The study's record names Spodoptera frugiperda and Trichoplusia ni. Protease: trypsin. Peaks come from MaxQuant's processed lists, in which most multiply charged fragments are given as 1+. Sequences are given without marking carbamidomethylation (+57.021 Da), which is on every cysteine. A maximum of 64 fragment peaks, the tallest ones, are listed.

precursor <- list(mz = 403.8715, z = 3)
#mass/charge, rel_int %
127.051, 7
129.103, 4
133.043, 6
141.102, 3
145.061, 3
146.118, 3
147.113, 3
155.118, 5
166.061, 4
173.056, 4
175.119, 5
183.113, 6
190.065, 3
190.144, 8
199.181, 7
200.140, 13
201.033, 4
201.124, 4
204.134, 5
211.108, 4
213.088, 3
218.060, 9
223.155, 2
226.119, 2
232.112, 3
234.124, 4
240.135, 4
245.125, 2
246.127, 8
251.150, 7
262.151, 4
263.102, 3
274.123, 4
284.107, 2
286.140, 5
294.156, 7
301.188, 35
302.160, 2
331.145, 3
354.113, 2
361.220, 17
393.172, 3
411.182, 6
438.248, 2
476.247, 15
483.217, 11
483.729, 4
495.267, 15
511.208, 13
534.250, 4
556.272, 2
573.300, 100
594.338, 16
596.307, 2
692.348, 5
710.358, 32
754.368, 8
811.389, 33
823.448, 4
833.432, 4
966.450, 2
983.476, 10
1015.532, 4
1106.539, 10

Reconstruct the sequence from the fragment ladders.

The precursor ion (m/z 403.8715, charge 3+) has a neutral mass of 1208.593 Da.

y ladder from the C-terminus, baseline water + proton = 19.018:
y1 147.113: +128.095 = K
y2 204.134: +57.021 = G
y3 301.188: +97.054 = P
y4 438.248: +137.060 = H
y5 495.267: +57.019 = G
y6 594.338: +99.071 = V
y7 754.368: +160.030 = C(+57.02)
y8 811.389: +57.021 = G
Remaining mass between the last y ion and MH+: 398.21 = residues left unassigned

Start at 1.007 (a proton) and follow the b series from the N-terminus:
b2 173.056: +172.049 = perhaps D + G (order unknown)
b3 286.140: +113.084 = L/I

Joining the ladders at b 286.140 and y 811.389: 113.08 = L/I

Putting the steps together: (172.049 Da)LLGCVGHPGK. This is not a full sequence. I and L are not distinguished.

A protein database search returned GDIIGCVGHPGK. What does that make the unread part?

172.049 Da is GD, whose residues add up to 172.048.
Whole peptide: calculated 1208.597 Da, measured 1208.593.

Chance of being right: 99%
Marked peaks:
y1	147.113
y2	204.134
y3	301.188
y4	438.248
y5	495.267
y6	594.338
y7	754.368
y8	811.389
b2	173.056
b3	286.140
y1-18	129.103
a2	145.061
int VGH	294.156
int IGC	331.145
imm(C(cam))	133.043